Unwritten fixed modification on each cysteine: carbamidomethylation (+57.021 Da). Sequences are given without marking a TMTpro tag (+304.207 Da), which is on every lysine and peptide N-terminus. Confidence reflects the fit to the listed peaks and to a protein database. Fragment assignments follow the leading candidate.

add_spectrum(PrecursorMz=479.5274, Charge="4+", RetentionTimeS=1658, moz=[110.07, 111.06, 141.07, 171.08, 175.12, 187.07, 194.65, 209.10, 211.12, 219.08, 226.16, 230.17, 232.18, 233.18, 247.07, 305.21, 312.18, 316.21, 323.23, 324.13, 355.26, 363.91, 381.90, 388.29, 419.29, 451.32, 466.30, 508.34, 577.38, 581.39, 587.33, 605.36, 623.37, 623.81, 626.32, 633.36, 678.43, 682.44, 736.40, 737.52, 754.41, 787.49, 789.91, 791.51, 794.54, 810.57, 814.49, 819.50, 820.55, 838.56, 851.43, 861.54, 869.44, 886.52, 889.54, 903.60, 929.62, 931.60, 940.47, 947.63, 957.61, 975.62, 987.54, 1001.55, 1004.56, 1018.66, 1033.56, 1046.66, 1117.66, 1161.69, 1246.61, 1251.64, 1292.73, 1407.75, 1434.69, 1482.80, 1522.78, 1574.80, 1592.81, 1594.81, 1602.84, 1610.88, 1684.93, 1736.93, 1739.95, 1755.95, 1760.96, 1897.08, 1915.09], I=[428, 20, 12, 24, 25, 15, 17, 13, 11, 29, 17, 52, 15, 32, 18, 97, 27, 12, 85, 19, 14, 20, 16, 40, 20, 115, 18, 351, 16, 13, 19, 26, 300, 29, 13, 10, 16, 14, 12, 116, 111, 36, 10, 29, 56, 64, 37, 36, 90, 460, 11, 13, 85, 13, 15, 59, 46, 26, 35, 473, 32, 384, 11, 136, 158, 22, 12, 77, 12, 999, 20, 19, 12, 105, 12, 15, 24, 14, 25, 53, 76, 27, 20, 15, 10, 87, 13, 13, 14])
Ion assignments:
- y1+, 451.32
- y1++, 226.16
- y2+, 508.34
- y3+, 623.37
- y4+, 754.41
- y5+, 869.44
- y6+, 940.47
- b1+, 737.52
- b2+, 838.56
- b3+, 975.62
- b4+, 1046.66
- b5+, 1161.69
- b6+, 1292.73
- b7+, 1407.75
- y3-H2O+, 605.36
- y4-H2O+, 736.40
- y5-H2O+, 851.43
- b2-H2O+, 820.55
- b3-H2O+, 957.61
- a2+, 810.57
- a3+, 947.63
- a4+, 1018.66
- precursor+, 1915.09
- int AD, 187.07
- int HA, 209.10
- int DM-CO, 219.08
- int DM, 247.07
- int HAD, 324.13
- Imm-H, 110.07
- tag ion, 305.21
First choice: KTHADMDGK
Match confidence: confident
Mods: only the fixed ones; Calculated monoisotopic mass: 1914.0815 Da; Error: -0.5 ppm; Bonds covered: 8 of 8; From protein: Pleckstrin and Sec7 domain containing 2 (Psd2, A0ABK0L6K1); Residues: 582-590; Protein's organism: Rattus norvegicus; Observed mass: 1914.080 Da; Residues the ladder does not order: none

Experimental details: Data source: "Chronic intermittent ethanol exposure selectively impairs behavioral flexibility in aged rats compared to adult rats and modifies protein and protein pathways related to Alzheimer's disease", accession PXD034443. Taxonomy: Rattus norvegicus. Experimental condition: material: hippocampus; time: aged (70 weeks old at start); tmt mix: ethanol gavage and water gavage rats; fraction: 6. The protease used was trypsin. Instrument | Q Exactive HF.